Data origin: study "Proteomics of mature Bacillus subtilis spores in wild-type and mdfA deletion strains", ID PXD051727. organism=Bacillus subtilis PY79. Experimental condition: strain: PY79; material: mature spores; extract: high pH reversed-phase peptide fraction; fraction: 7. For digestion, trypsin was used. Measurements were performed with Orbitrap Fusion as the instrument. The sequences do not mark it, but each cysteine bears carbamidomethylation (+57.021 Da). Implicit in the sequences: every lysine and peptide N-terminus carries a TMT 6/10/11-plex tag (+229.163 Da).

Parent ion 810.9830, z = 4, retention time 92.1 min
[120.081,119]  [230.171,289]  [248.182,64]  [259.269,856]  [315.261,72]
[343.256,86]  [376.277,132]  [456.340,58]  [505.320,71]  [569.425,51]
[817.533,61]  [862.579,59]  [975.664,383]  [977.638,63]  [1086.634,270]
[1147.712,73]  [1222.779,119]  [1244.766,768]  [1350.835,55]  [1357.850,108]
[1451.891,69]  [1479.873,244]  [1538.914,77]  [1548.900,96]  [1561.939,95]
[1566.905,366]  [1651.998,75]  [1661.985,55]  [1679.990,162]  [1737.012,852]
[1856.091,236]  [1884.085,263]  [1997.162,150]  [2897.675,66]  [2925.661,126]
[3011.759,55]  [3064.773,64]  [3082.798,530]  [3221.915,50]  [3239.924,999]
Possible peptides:
* IILTRPAVEAGESLGFLPGDLKEK | very strong
Modified residues: only the fixed ones | Calculated monoisotopic mass: 3239.9102 Da | Intensity explained: 63% | Source protein: PhoH-like protein (phoH, P46343) | Protein's organism: Bacillus subtilis | Stretches of unproven order: T4-E9, A10-G11, G19-D20
Ions assigned: 120.08: immonium F, 230.17: intact tag, 315.26: a1+, 343.26: b1+, 376.28: y1+, 456.34: b2+, 505.32: y2+, 569.43: b3+, 862.58: y3+, 975.66: y4+, 977.64: b7-NH3+, 1147.71: y6+, 1222.78: b9+, 1244.77: y7+, 1350.84: b11+, 1357.85: y8+, 1451.89: a12+, 1479.87: b12+, 1538.91: a13+, 1548.90: b13-H2O+, 1561.94: y10+, 1566.91: b13+, 1652.00: a14+, 1661.99: b14-H2O+, 1679.99: b14+, 1737.01: b15+, 1856.09: a16+, 1884.09: b16+, 1997.16: b17+